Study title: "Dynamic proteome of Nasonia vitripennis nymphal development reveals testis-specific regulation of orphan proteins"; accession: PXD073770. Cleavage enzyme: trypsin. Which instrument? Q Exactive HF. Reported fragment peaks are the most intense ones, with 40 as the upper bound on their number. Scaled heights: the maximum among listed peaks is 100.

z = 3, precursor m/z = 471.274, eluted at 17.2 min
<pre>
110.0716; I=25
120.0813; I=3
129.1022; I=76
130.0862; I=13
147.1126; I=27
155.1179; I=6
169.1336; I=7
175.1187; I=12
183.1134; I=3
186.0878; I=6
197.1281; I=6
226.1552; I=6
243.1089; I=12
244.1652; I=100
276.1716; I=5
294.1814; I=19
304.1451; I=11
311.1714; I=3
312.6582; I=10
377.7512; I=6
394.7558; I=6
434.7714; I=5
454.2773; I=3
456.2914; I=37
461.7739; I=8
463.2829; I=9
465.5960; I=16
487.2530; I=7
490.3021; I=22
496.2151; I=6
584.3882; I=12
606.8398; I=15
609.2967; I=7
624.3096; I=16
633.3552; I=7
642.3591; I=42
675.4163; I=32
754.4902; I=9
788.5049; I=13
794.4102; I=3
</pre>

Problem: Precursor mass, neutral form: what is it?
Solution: The m/z less the proton mass (1.00728), all multiplied by 3, is 1410.800 Da.

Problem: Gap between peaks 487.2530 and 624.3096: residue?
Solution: Difference 137.0566, in line with histidine (H) (residue mass 137.0589).

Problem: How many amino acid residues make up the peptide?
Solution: It contains 13 residues.

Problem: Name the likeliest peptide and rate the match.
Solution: KAGTEHLGKPVFK
Probability: 99%

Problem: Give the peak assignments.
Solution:
129.1022	y1-H2O
642.3591	y12++
675.4163	y6
147.1126	y1
110.0716	immonium H
490.3021	y4
294.1814	y2
465.5960	precursor-NH3+++
624.3096	b6
606.8398	y11++
130.0862	y1-NH3
788.5049	y7
304.1451	b6-NH3++
312.6582	b6++
463.2829	y8++
487.2530	b5
633.3552	b12++
226.1552	KP internal
394.7558	y7++
197.1281	y3++
276.1716	y2-H2O
794.4102	b8
183.1134	b2-NH3
120.0813	immonium F
Probable co-eluting peptide: ANGLKPIAR (2+, m/z 470.29): y1 175.1187, b2 186.0878, b3 243.1089, y4 456.2914, y5 584.3882, y7 754.4902